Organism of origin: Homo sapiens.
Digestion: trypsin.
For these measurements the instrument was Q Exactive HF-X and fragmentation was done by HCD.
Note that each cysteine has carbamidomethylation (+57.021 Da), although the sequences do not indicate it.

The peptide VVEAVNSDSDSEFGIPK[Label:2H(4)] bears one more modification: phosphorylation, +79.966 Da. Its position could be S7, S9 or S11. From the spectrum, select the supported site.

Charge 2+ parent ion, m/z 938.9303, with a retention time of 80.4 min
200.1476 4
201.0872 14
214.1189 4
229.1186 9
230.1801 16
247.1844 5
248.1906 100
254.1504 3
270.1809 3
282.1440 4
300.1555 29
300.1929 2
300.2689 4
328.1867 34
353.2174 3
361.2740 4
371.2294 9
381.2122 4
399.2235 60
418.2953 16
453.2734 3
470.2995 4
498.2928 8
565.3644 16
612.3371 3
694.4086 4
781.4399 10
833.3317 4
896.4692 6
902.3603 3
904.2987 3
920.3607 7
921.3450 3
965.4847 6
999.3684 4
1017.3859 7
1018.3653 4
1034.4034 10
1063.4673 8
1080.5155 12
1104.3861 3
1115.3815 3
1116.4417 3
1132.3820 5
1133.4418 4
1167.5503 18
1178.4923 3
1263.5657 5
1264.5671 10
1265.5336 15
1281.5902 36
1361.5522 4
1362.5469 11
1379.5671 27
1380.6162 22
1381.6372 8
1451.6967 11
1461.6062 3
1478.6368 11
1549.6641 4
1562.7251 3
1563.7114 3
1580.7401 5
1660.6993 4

Checked against y9 at 1063.4673 and y10 at 1178.4923: S9 fits, no fit for S7. The evidence from y7 at 781.4399 and y8 at 896.4692 fits S9 and not S11. site: S9 | peptide: VVEAVNSDS[Phospho]DSEFGIPK[Label:2H(4)].

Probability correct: 99%
Marked peaks:
201.0872: int. EA
214.1189: int. VN
229.1186: int. VE
230.1801: y2-18
248.1906: y2
282.1440: int. VEA-18
300.1555: int. VEA
300.1929: a3
328.1867: b3
361.2740: y3
371.2294: a4
381.2122: b4-18
399.2235: b4
418.2953: y4
470.2995: a5
498.2928: b5
565.3644: y5
612.3371: b6
694.4086: y6
781.4399: y7
896.4692: y8
965.4847: y9-98
1063.4673: y9
1080.5155: y10-98
1167.5503: y11-98
1178.4923: y10
1265.5336: y11
1281.5902: y12-98
1361.5522: y12-18
1362.5469: y12-17
1379.5671: y12
1451.6967: y14-98
1461.6062: y13-17
1478.6368: y13
1549.6641: y14
1580.7401: y15-98
1660.6993: y15-18